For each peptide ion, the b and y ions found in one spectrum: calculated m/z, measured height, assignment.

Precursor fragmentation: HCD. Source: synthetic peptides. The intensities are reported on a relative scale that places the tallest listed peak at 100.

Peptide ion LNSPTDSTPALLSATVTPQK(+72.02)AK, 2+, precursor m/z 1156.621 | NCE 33
147.113 <5> y1
218.150 <5> y2
228.134 <11> b2
315.166 <6> b3
418.266 <17> y3
546.325 <4> y4
643.377 <100> y5
715.326 <5> b7
744.425 <41> y6
816.373 <6> b8
843.493 <10> y7
944.541 <13> y8
1015.578 <11> y9
1102.610 <26> y10
1215.694 <22> y11
1328.778 <6> y12
1399.816 <5> y13
1496.868 <43> y14
1597.916 <5> y15

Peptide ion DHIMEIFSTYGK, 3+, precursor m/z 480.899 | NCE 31
127.050 <1> b2 2+
147.113 <25> y1
204.134 <45> y2
234.626 <2> y4 2+
253.093 <61> b2
278.142 <4> y5 2+
313.634 <2> b5 2+
351.676 <8> y6 2+
366.177 <66> b3
367.198 <53> y3
370.176 <1> b6 2+
408.219 <1> y7 2+
443.710 <1> b7 2+
468.245 <26> y4
497.218 <36> b4
555.277 <89> y5
619.282 <2> b10 2+
626.260 <100> b5
702.346 <49> y6
739.344 <40> b6
815.430 <4> y7
886.413 <1> b7
944.472 <1> y8
973.445 <1> b8

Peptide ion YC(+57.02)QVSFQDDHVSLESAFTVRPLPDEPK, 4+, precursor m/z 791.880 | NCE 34
147.113 <31> y1
187.108 <8> y3 2+
244.166 <100> y2
324.101 <43> b2
373.208 <8> y3
452.160 <25> b3
585.288 <12> y5
674.693 <9> y18 3+
793.415 <13> y14 2+
795.425 <12> y7
843.087 <9> y22 3+
872.098 <29> y23 3+
893.473 <47> y16 2+
943.007 <16> y17 2+
1069.050 <10> y19 2+
1151.642 <10> y10
1307.643 <14> y23 2+

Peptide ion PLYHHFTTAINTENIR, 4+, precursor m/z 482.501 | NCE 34
175.119 <77> y1
211.144 <27> b2
288.203 <23> y2
324.666 <8> b5 2+
374.207 <5> b3
398.200 <18> b6 2+
402.246 <100> y3
448.724 <12> b7 2+
466.238 <5> b12 3+
499.248 <22> b8 2+
511.266 <10> b4
531.289 <52> y4
534.767 <35> b9 2+
591.309 <3> b10 2+
632.336 <53> y5
648.325 <26> b5
648.330 <26> b11 2+
746.379 <30> y6
795.394 <12> b6
896.441 <4> b7
997.489 <6> b8
1068.526 <19> b9
1181.610 <5> b10